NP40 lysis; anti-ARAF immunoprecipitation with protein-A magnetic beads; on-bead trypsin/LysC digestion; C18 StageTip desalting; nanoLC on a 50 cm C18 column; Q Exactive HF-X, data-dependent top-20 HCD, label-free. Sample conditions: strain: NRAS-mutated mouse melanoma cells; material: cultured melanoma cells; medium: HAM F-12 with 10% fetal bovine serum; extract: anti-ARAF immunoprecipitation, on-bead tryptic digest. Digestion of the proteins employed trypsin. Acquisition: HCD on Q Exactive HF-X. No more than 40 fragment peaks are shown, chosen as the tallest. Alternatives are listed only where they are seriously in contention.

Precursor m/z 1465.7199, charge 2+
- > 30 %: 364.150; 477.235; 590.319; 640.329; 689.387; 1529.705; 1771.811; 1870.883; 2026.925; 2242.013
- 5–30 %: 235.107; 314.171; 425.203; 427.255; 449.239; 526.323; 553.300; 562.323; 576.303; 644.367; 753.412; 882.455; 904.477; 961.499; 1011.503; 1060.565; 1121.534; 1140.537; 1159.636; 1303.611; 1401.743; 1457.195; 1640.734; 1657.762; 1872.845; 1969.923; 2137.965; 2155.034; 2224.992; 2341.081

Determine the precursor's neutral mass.
Mass (neutral) 2929.425 Da, computed as (m/z − 1.00728) × 2.

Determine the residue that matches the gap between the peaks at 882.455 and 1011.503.
Here the gap is 129.048, a match for glutamate (E) with its residue mass of 129.043.

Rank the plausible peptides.
YAELLVSQGVVNQPEYEEEISKYDK (99%)

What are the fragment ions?
425.20 is y3, 553.30 is y4, 640.33 is y5, 753.41 is y6, 882.46 is y7, 1011.50 is y8, 1140.54 is y9, 1303.61 is y10, 1529.71 is y12, 1657.76 is y13, 1771.81 is y14, 1870.88 is y15, 1969.92 is y16, 2155.03 is y18, 1121.53 is y19++, 235.11 is b2, 364.15 is b3, 477.24 is b4, 590.32 is b5, 689.39 is b6, 904.48 is b8, 961.50 is b9, 1060.57 is b10, 1159.64 is b11, 1401.74 is b13, 1640.73 is y13-NH3, 2137.97 is y18-NH3, 2224.99 is y19-NH3, 449.24 is a4, 562.32 is a5, 1457.20 is precursor-NH3++, 314.17 is int AEL, 427.26 is int AELL